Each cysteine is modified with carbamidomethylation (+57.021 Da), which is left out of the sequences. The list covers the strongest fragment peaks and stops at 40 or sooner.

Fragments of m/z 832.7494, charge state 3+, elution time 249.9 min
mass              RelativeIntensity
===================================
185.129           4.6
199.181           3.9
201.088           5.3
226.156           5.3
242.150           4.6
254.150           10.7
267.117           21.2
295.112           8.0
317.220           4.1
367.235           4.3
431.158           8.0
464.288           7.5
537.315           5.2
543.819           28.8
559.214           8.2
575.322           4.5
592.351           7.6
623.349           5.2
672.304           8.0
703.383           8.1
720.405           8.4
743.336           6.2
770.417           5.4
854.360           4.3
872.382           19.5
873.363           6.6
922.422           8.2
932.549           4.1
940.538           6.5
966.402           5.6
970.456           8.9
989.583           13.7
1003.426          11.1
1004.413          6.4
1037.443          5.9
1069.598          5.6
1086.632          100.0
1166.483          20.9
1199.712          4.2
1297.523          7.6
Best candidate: MYPSMDQLAEMLPGVLQQFGLK [99%]
Matched intensity: 75%
Bond coverage: 12 of 21
From protein: Protein NDRG1 (NDRG1, Q92597)
Organism: Homo sapiens
Order taken from the database: M1-Y2, P3-L8, V15-L16, G20-K22
Identified fragments:
185.129,int(LA)
201.088,int(AE)
242.150,int(QL)
254.150,int(PGV)
267.117,a2
295.112,b2
317.220,y3
367.235,int(LPGV)
431.158,int(PSMD)
464.288,y4
543.819,y10++
575.322,y5-NH3
592.351,y5
623.349,int(PGVLQQ)
672.304,int(PSMDQL)
703.383,y6-NH3
720.405,y6
932.549,y8
966.402,b8
989.583,y9
1037.443,b9
1069.598,y10-NH3
1086.632,y10
1166.483,b10
1199.712,y11
1297.523,b11

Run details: Taxon: Homo sapiens. Sample conditions: strain: OVISE; material: cultured cells; genotype: ARID1A mutant with tet-inducible wild-type ARID1A; treatment: vehicle (DMSO); time: 96 h; medium: RPMI 1640 with 10% fetal calf serum. Method used for fragmentation: HCD.